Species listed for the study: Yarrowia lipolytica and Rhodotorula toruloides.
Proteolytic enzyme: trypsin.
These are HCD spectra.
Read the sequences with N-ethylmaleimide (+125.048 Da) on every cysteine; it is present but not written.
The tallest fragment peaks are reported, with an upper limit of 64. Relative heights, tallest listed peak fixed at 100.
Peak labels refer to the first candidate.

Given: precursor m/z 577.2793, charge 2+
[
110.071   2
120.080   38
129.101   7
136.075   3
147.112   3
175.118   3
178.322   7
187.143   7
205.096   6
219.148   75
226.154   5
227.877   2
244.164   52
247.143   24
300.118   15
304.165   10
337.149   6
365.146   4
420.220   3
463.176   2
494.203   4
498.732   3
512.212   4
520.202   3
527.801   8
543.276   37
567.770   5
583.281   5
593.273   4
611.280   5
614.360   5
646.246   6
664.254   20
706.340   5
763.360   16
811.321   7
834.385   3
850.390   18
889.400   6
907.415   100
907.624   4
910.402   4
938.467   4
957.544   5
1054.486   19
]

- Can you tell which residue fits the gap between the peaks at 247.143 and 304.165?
  Observed difference: 57.022. Matching residue: glycine (G). Residue mass: 57.021.

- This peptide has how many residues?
  Length: 11 residues.

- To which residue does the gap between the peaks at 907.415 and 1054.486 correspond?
  The gap amounts to 147.071; the matching residue is phenylalanine (F) at residue mass 147.068.

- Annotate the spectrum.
  147.112 y1 +K; 244.164 y2 +P; 543.276 y5 +PSD; 706.340 y6 +Y; 763.360 y7 +G; 850.390 y8 +S; 907.415 y9 +G; 1054.486 y10 +F; 247.143 b2 +VF; 304.165 b3 +G; 611.280 b6 +SGY; 910.402 b9 +PSD; 129.101 y1-H2O; 226.154 y2-H2O; 889.400 y9-H2O; 593.273 b6-H2O; 219.148 a2; 583.281 a6; 205.096 int. FG; 300.118 int. PSD; 365.146 int. GSGY; 120.080 imm F; 136.075 imm Y

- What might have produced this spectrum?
  VFGSGYPSDPK
Confidence: 0.99

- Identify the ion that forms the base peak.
  m/z 907.415: y9, the last 9 residues (GSGYPSDPK), charge 1+.

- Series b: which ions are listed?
  b2, b3, b6 and b9.

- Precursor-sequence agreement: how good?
  Using the theoretical m/z of 577.2798, one obtains an error of -0.9 ppm.